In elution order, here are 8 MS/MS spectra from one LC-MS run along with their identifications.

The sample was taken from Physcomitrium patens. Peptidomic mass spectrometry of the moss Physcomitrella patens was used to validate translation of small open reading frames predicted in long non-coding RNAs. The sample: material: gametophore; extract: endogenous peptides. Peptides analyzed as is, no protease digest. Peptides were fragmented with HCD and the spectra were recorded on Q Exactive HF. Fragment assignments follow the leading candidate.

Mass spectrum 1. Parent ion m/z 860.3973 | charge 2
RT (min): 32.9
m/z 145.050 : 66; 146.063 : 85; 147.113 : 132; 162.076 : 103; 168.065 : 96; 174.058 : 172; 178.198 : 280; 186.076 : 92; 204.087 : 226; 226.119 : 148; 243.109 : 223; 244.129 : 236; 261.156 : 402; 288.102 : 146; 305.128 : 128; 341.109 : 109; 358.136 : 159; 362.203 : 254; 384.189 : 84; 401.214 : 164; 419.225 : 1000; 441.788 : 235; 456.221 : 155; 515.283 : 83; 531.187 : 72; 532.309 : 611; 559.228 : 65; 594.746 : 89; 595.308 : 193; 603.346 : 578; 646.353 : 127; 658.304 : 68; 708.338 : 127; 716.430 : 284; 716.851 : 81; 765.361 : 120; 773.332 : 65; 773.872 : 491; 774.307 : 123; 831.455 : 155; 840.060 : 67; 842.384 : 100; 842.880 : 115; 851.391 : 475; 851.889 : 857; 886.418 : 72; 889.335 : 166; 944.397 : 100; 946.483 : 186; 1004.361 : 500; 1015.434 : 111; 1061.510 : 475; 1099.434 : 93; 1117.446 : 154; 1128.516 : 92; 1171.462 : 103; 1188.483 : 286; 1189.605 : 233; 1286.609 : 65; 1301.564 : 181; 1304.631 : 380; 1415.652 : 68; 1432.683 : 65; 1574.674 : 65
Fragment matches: y_1 +K (147.113) | y_2 +N (261.156) | y_3 +T (362.203) | y_4 +G (419.225) | y_5 +L (532.309) | y_6 +A (603.346) | y_7 +I (716.430) | y_8 +D (831.455) | y_9 +D (946.483) | y_10 +D (1061.510) | y_11 +K (1189.605) | y_11^2+ (595.308) | y_12 +D (1304.631) | y_13 +Q (1432.683) | y_13^2+ (716.851) | y_14^2+ +N (773.872) | b_1 +(+42.01)-M (174.058) | b_2 +N (288.102) | b_4 +QD (531.187) | b_6 +KD (774.307) | b_7 +D (889.335) | b_8 +D (1004.361) | b_9 +I (1117.446) | b_9^2+ (559.228) | b_10 +A (1188.483) | b_10^2+ (594.746) | b_11 +L (1301.564) | y_2-NH3 (244.129) | y_4-H2O (401.214) | y_5-NH3 (515.283) | y_13-NH3 (1415.652) | y_13-NH3^2+ (708.338) | y_14-NH3^2+ (765.361) | b_9-H2O (1099.434) | b_10-NH3 (1171.462) | a_1 (146.063) | prec-H2O^2+ (851.391) | prec-NH3^2+ (851.889) | int NQ (243.109) | int NQD (358.136)
Candidate peptides:
#1 (+42.01)-MNQDKDDDIALGTNK (near certain, 99%)

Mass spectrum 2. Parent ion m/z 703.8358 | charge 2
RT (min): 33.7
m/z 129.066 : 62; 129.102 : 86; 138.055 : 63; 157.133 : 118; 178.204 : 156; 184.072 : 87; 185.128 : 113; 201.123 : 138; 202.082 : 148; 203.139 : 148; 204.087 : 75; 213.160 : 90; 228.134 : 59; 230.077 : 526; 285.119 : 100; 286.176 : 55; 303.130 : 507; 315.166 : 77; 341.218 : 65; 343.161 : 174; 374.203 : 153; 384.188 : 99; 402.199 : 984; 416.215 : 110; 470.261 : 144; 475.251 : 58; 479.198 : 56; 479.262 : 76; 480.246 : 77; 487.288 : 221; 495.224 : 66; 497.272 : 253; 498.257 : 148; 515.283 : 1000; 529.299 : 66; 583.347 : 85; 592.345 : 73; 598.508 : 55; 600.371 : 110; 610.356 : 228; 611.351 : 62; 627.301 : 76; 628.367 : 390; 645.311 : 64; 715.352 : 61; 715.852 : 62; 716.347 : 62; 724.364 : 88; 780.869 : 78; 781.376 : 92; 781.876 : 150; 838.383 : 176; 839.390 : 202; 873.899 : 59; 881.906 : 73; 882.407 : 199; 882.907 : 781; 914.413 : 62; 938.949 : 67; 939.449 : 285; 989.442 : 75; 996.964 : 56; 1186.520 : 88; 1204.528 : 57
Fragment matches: y_2 +LA (203.139) | y_6 (475.251) | b_2 +AI (185.128) | b_3 +T (286.176) | b_6 +ETE (645.311) | b_7 +A (716.347) | b_10 +SEG (989.442) | b_13 +AGS (1204.528) | b_5-H2O (498.257) | b_6-H2O (627.301) | b_9-H2O (914.413) | b_13-H2O (1186.520) | a_2 (157.133)
Candidate peptides:
#1 AITETEASEGAGSLA (very likely, 90%)

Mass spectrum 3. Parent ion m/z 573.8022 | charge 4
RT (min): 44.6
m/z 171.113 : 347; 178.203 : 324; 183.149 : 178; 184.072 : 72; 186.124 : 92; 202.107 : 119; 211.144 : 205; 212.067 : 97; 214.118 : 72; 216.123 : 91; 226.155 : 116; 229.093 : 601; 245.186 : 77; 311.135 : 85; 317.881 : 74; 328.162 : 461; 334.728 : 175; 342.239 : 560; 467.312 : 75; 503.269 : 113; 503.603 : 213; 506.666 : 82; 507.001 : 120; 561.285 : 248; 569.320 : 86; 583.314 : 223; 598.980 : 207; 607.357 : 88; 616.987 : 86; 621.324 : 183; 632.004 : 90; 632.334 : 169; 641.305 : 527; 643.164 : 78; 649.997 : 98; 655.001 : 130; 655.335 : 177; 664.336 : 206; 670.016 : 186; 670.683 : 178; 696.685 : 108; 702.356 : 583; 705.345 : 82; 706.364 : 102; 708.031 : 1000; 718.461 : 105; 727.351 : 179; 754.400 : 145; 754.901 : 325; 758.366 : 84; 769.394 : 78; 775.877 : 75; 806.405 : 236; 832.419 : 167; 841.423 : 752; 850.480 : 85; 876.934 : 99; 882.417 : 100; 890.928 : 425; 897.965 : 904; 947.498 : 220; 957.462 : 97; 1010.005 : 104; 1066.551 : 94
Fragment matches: y_2 +LL (245.186) | y_3 +P (342.239) | y_5 +QH (607.357) | y_7 +KD (850.480) | y_9 +SE (1066.551) | y_10^2+ +V (583.314) | y_12^2+ +ED (705.345) | y_13^2+ +K (769.394) | y_15^2+ +GS (841.423) | y_15^3+ (561.285) | y_16^2+ +L (897.965) | y_16^3+ (598.980) | y_17^2+ +V (947.498) | y_17^3+ (632.004) | y_18^3+ +N (670.016) | y_19^3+ +N (708.031) | b_2 +GI (171.113) | y_15-H2O^2+ (832.419) | int PL-CO (183.149) | int NV-CO (186.124) | int PL (211.144) | int NV (214.118) | int NN (229.093) | int NNV (328.162) | y_17^3+ M+1 (632.334)
Candidate peptides:
#1 GINNVLGSKEDVSEKDQHPLL (near certain, 99%)

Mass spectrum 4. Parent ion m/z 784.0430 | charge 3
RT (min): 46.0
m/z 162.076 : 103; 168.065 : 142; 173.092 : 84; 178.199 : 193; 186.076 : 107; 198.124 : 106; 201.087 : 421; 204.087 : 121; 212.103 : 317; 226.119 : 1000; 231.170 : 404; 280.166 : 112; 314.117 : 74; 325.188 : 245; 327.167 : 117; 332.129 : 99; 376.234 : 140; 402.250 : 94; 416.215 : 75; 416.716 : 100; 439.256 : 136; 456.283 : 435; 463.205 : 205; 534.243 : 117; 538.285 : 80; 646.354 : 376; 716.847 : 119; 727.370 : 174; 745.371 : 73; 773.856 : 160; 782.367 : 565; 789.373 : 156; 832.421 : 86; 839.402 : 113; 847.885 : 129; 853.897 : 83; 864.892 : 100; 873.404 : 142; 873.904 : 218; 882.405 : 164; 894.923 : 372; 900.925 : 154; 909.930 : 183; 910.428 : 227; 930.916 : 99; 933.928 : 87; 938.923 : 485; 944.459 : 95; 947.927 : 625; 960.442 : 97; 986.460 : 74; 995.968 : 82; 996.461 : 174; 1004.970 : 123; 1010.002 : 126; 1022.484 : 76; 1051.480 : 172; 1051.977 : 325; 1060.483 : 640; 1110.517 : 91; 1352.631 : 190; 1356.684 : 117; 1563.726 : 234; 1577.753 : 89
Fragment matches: y_2 +VL (231.170) | y_4 +PQ (456.283) | y_18^2+ (1010.002) | b_2 +EA (201.087) | b_3 +M (332.129) | b_15^2+ (853.897) | b_16^2+ +G (882.405) | b_17^2+ +M (947.927) | b_18^2+ +P (996.461) | b_19^2+ +Q (1060.483) | y_4-NH3 (439.256) | b_3-H2O (314.117) | b_16-H2O^2+ (873.404) | b_17-H2O^2+ (938.923) | b_19-H2O^2+ (1051.480) | b_19-NH3^2+ (1051.977) | a_2 (173.092) | int PQV (325.188) | b_16-H2O^2+ M+1 (873.904)
Candidate peptides:
#1 EAMPNPSEHKISQEQGMPQVL (very likely, 90%)

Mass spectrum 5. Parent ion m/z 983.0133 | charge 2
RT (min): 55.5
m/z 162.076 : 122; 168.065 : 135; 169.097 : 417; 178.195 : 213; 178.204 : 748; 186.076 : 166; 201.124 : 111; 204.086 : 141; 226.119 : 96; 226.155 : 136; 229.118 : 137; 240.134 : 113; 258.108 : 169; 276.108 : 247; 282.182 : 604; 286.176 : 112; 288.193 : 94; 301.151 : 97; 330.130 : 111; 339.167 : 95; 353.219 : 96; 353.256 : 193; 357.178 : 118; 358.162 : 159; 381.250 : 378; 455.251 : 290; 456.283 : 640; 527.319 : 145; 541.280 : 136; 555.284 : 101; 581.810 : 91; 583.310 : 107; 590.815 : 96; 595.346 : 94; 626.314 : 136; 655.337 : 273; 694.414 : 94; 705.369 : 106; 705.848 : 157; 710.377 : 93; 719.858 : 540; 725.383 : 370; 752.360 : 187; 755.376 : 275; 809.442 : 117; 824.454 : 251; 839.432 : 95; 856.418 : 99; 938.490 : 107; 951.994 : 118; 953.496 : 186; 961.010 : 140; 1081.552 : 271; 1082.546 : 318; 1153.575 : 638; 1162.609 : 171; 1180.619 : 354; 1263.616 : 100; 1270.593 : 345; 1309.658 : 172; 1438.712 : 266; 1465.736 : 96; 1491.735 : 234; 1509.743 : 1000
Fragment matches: y_3 +LVG (288.193) | y_5 +PA (456.283) | y_6 +A (527.319) | b_2 +EQ (258.108) | b_3 +V (357.178) | b_10 (1081.552) | b_10^2+ (541.280) | b_11 +V (1180.619) | b_11^2+ (590.815) | b_12 +E (1309.658) | b_12^2+ (655.337) | b_13 +E (1438.712) | b_13^2+ (719.858) | b_14 +A (1509.743) | b_14^2+ (755.376) | b_3-H2O (339.167) | b_11-H2O (1162.609) | b_11-H2O^2+ (581.810) | b_14-H2O (1491.735) | int APA (240.134) | int PAL (282.182) | int AEE (330.130) | int APAL (353.219) | int VEE (358.162) | int PALV (381.250) | int PKAEEA (626.314)
Candidate peptides:
#1 EQVPKAEEAVVEEAPALVG (very likely, 90%)

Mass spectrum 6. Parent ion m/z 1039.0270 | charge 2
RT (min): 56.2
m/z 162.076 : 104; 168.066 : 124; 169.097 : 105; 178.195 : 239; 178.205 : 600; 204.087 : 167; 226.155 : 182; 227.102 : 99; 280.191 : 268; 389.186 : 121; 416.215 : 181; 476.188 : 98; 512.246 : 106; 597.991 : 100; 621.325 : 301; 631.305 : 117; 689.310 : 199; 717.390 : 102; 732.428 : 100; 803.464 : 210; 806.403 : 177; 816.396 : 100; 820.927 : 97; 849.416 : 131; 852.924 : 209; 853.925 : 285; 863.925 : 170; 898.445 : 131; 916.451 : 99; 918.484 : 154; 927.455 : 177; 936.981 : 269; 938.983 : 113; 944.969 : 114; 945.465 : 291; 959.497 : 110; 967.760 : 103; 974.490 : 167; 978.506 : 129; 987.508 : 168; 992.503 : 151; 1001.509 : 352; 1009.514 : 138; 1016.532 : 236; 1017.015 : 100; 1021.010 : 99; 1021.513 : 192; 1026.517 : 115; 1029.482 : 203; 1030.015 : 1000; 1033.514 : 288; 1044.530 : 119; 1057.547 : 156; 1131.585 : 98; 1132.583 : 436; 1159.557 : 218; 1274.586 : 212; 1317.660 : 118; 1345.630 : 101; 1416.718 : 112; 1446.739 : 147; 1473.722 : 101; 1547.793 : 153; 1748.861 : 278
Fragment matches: y_8 (732.428) | y_9 +A (803.464) | y_10 +D (918.484) | y_11 +D (1033.514) | y_12 +V (1132.583) | y_15 +TNV (1446.739) | y_16 +T (1547.793) | y_18 +SN (1748.861) | y_19^2+ +K (938.983) | y_20^2+ +A (974.490) | b_4 (416.215) | b_6 +NT (631.305) | b_9 +TNV (945.465) | b_10 +V (1044.530) | b_11 +D (1159.557) | b_12 +D (1274.586) | b_13 +A (1345.630) | b_14 +K (1473.722) | b_16^2+ +SA (816.396) | b_18^2+ +LS (916.451) | b_19^2+ +G (944.969) | b_20^2+ +L (1001.509) | b_5-H2O (512.246) | b_9-H2O (927.455) | b_10-H2O (1026.517) | b_17-H2O^2+ (863.925) | b_20-H2O^2+ (992.503) | a_10 (1016.532) | prec-H2O^2+ (1030.015)
Candidate peptides:
#1 EAKSNTTNVVDDAKSALSGLG (near certain, 99%)

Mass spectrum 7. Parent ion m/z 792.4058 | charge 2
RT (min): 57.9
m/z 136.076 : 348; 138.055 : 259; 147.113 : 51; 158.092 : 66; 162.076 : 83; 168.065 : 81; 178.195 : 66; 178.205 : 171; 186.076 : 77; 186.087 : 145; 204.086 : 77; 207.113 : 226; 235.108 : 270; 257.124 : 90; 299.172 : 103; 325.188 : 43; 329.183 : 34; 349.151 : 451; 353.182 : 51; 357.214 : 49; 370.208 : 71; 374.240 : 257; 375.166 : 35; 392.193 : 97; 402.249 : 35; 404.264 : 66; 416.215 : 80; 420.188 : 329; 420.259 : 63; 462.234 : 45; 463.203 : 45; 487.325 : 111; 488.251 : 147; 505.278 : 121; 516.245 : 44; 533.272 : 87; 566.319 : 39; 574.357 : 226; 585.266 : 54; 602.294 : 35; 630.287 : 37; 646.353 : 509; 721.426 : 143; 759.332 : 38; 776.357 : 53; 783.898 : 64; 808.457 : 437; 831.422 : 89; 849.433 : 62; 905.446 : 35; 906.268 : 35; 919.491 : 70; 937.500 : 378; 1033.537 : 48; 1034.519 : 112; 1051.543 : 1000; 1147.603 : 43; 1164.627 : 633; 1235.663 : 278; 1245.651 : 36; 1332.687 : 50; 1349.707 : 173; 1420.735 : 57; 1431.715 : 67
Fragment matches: y_1 +K (147.113) | y_3 +NL (374.240) | y_4 +I (487.325) | y_5 +S (574.357) | y_6 +F (721.426) | y_7 +S (808.457) | y_8 +E (937.500) | y_9 +N (1051.543) | y_10 +L (1164.627) | y_11 +A (1235.663) | y_12 +N (1349.707) | y_13 +A (1420.735) | b_2 +YA (235.108) | b_3 +N (349.151) | b_4 +A (420.188) | b_5 +L (533.272) | b_7 +NE (776.357) | y_3-NH3 (357.214) | y_8-H2O (919.491) | y_9-H2O (1033.537) | y_9-NH3 (1034.519) | y_10-NH3 (1147.603) | y_12-NH3 (1332.687) | b_5-NH3 (516.245) | b_6-NH3 (630.287) | b_7-NH3 (759.332) | a_2 (207.113) | a_4 (392.193) | a_5 (505.278) | prec-NH3^2+ (783.898) | int AN-CO (158.092) | int AN (186.087) | int ANA (257.124) | int NAL (299.172) | int ANAL (370.208) | int FSIN (462.234) | Imm-Y (136.076)
Candidate peptides:
#1 YANALNESFSINLK (near certain, 99%)

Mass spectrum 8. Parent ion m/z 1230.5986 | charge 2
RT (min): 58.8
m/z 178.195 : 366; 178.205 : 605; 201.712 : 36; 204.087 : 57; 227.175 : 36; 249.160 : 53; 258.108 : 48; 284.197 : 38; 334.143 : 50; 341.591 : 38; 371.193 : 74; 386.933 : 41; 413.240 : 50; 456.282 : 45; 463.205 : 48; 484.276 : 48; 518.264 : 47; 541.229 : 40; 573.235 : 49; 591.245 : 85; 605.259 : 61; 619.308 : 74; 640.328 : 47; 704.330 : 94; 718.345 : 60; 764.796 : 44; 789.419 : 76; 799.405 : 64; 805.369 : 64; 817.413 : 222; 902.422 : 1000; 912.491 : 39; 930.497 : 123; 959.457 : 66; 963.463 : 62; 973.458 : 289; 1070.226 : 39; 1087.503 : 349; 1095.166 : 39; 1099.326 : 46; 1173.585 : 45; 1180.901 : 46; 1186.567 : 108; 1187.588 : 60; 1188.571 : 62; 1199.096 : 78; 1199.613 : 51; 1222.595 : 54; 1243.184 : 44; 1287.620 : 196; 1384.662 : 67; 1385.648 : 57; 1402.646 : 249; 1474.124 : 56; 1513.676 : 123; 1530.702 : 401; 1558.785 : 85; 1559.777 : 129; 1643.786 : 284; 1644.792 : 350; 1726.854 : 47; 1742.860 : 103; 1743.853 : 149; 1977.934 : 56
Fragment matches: y_4 (463.205) | y_5 +R (619.308) | y_7 +GE (805.369) | y_8 +P (902.422) | y_9 +A (973.458) | y_10 +N (1087.503) | y_11 +V (1186.567) | y_12 +T (1287.620) | y_13 +D (1402.646) | y_14 +Q (1530.702) | y_15 +I (1643.786) | y_16 +V (1742.860) | b_2 +IL (227.175) | b_3 +G (284.197) | b_4 +E (413.240) | b_5 +A (484.276) | b_7 +SM(+15.99) (718.345) | b_8 +V (817.413) | b_9 +I (930.497) | b_11 +QD (1173.585) | b_15 (1558.785) | y_14-NH3 (1513.676) | b_8-H2O (799.405) | b_9-H2O (912.491) | a_5 (456.282) | a_8 (789.419) | int GEA (258.108) | int SM(+15.99)V (334.143) | int LGEA (371.193) | b_15 M+1 (1559.777) | y_15 M+1 (1644.792) | y_16 M+1 (1743.853)
Candidate peptides:
#1 ILGEASM(+15.99)VIQDTVNAPGERISDE (near certain, 99%)